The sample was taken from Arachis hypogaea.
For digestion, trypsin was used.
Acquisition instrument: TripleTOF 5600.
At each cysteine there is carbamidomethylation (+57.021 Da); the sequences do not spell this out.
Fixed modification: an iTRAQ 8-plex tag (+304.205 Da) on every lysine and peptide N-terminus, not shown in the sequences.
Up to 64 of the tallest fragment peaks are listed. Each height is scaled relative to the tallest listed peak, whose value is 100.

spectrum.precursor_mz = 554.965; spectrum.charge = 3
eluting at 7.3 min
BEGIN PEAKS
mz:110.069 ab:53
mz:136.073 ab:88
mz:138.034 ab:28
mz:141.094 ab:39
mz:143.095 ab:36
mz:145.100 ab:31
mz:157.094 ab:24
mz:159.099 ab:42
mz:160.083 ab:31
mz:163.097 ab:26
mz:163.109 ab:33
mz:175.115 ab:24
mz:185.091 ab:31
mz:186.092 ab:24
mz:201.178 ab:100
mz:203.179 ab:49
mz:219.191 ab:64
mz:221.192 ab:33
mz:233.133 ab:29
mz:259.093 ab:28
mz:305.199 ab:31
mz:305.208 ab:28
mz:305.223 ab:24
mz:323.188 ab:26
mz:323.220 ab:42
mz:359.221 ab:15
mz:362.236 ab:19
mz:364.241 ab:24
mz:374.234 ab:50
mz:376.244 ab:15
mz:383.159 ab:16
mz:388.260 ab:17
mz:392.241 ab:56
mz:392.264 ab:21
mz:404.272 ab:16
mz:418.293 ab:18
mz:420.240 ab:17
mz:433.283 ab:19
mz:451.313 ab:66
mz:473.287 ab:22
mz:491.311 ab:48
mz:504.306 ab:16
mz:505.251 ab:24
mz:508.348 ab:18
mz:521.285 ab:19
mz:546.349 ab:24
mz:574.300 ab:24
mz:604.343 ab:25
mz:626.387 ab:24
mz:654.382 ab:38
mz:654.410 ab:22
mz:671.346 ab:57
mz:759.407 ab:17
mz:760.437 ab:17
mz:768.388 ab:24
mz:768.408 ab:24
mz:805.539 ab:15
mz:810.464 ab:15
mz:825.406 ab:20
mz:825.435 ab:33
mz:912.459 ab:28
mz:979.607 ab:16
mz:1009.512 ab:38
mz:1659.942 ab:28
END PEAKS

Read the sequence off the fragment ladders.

The neutral mass of the precursor (m/z 554.965, 3+) is 1661.873 Da.

Starting from water plus a proton (19.018), the y series reads from the C-terminus:
y? 574.300: +555.282 = unidentified residues
y? 671.346: +97.046 = P
y? 768.408: +97.062 = P
y? 825.435: +57.027 = G
y? 912.459: +87.024 = S
y? 1009.512: +97.053 = P
From the last y ion up to MH+: 653.37 = unidentified residues

The b ladder begins at 1.007 (a proton) and is read from the N-terminus:
b1 392.241: +391.234 = S with the terminal +304.21
b2 491.311: +99.070 = V
b3 654.382: +163.071 = Y

Result: SVYPSGPP[gap 555.282], incomplete where a mass is shown.

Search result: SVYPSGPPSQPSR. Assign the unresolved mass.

555.282: SQPSR, 555.277 by calculation
Peptide mass: 1661.868 Da (calculated).

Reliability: confident, 99%
Peak identities: 136.073 (Y immonium); 671.346 (y6); 392.241 (b1); 491.311 (b2); 654.382 (b3); 1009.512 (y10); 825.435 (y8); 912.459 (y9); 768.408 (y7); 626.387 (a3); 505.251 (y10++); 574.300 (y5)